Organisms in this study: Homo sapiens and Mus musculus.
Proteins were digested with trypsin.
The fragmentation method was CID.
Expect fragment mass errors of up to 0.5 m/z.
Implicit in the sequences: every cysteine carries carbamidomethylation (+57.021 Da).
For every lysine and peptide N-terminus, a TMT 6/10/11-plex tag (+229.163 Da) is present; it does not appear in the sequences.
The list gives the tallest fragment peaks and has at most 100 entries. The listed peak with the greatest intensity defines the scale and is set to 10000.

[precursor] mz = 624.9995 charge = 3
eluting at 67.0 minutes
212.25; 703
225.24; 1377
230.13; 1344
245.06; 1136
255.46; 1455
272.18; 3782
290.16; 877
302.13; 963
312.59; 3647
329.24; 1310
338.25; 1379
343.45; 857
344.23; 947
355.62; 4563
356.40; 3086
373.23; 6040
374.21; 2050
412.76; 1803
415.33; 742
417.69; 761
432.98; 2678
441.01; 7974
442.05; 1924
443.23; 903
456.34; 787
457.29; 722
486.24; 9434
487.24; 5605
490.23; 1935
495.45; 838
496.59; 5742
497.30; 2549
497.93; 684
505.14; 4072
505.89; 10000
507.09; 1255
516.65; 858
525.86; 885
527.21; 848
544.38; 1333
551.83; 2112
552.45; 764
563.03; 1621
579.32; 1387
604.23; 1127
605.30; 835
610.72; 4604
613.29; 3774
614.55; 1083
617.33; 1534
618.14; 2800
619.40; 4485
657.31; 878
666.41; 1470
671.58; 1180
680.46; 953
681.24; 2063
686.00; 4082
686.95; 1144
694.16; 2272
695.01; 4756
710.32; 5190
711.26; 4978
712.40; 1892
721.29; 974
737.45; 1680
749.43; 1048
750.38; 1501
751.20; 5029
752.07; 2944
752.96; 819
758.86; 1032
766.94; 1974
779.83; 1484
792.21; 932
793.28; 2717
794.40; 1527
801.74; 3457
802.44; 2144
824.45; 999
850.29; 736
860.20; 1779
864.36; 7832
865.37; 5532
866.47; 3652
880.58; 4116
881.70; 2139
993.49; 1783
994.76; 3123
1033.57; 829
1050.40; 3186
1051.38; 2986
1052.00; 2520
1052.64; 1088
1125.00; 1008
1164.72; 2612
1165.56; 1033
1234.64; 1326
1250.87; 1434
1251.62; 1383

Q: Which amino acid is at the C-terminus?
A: Arginine, R.

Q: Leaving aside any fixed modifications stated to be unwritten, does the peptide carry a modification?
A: None to report.

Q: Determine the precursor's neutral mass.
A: 1871.977 Da; that is (m/z − 1.00728) times 3.

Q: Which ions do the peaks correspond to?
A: 272.18 y_2 +PR, 373.23 y_3 +T, 486.24 y_4 +I, 710.32 y_6 +SH, 355.62 y_6^2, 880.58 y_8 +GL, 441.01 y_8^2, 505.14 y_9^2 +E, 563.03 y_10^2 +D, 490.23 b_2 +IF, 618.14 b_3 +Q, 749.43 b_4 +M, 864.36 b_5 +D, 993.49 b_6 +E, 1050.40 b_7 +G, 525.86 b_7^2, 751.20 b_11^2, 801.74 b_12^2 +T, 850.29 b_13^2 +P, 374.21 y_3 13C, 865.37 b_5 13C, 881.70 y_8 13C

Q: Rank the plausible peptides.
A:
* IFQMDEGLSHITPR (0.99)

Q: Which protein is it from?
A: Ubiquitin carboxyl-terminal hydrolase 4 (Usp4, P35123, Mus musculus), residues 546 to 559.